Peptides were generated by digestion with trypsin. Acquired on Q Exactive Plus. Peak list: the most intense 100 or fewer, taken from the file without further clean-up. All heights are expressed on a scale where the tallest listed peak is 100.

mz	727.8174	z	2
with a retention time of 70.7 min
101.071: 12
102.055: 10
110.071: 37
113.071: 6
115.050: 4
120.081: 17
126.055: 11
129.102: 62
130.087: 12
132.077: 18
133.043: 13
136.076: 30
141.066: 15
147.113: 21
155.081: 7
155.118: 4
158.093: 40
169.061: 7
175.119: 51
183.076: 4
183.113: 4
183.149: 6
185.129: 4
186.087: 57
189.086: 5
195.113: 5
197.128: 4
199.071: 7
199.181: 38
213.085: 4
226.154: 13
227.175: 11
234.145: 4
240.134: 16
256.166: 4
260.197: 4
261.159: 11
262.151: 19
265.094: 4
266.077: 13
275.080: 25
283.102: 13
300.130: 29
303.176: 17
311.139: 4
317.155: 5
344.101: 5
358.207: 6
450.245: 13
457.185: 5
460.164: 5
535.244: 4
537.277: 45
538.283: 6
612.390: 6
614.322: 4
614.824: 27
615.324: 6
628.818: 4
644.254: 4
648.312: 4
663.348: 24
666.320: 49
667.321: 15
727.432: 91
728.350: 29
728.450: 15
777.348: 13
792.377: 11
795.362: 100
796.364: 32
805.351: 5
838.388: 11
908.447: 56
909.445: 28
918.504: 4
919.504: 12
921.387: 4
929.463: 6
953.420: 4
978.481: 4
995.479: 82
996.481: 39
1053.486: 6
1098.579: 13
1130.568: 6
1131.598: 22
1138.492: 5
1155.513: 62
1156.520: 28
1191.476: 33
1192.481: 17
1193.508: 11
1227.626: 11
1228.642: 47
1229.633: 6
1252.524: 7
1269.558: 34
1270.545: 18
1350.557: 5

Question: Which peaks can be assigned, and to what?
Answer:
m/z 175.119: y1
m/z 303.176: y2
m/z 450.245: y3
m/z 537.277: y4
m/z 666.320: y5
m/z 795.362: y6
m/z 908.447: y7
m/z 995.479: y8
m/z 1155.513: y9
m/z 1269.558: y10
m/z 186.087: b2
m/z 300.130: b3
m/z 460.164: b4
m/z 648.312: y5-H2O
m/z 777.348: y6-H2O
m/z 1138.492: y9-NH3
m/z 1252.524: y10-NH3
m/z 169.061: b2-NH3
m/z 283.102: b3-NH3
m/z 158.093: a2
m/z 275.080: internal NC(cam)
m/z 101.071: immonium Q
m/z 102.055: immonium E
m/z 120.081: immonium F
m/z 133.043: immonium C(cam)
m/z 538.283: y4 isotope
m/z 667.321: y5 isotope
m/z 796.364: y6 isotope
m/z 909.445: y7 isotope
m/z 996.481: y8 isotope
m/z 1156.520: y9 isotope

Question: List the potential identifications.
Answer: NANC(cam)SIEESFQR, probability 99%

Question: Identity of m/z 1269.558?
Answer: The peak at m/z 1269.558 is assigned to y10, which represents the last 10 residues (NCSIEESFQR), charge 1+.